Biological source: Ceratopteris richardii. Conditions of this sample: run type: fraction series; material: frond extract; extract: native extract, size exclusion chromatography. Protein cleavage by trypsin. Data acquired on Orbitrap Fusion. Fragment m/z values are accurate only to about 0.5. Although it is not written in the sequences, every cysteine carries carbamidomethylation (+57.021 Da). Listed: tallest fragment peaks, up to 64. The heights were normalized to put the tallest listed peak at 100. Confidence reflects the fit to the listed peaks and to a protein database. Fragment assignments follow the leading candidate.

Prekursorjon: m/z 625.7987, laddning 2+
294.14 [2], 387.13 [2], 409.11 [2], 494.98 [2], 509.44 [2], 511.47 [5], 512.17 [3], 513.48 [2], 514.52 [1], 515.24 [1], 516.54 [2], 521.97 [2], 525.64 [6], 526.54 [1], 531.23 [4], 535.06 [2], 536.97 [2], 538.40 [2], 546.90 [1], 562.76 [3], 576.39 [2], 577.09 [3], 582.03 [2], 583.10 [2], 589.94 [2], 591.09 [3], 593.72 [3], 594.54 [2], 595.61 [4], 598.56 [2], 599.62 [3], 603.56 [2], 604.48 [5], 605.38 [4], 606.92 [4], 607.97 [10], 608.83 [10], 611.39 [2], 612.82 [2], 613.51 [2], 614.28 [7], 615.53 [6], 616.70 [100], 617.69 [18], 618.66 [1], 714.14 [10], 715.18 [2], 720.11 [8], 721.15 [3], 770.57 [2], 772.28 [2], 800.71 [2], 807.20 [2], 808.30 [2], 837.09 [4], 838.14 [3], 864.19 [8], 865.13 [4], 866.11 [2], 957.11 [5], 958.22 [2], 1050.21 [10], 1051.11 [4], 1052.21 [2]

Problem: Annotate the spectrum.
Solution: [(409.11, "y3+"), (521.97, "y4+"), (720.11, "y6+"), (807.20, "y7+"), (864.19, "y8+"), (1050.21, "y10+"), (525.64, "y10++"), (957.11, "b10+"), (616.70, "precursor-H2O++"), (721.15, "y6+ isotope"), (865.13, "y8+ isotope"), (958.22, "b10+ isotope"), (1051.11, "y10+ isotope")]

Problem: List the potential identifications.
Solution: {"AEGEGSPTLDFK": "99%"}

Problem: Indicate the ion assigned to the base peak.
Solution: m/z 616.70 is due to precursor-H2O++, that is, the whole peptide after loss of water.

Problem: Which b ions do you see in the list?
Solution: b10.

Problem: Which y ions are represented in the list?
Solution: y3, y4, y6, y7, y8 and y10.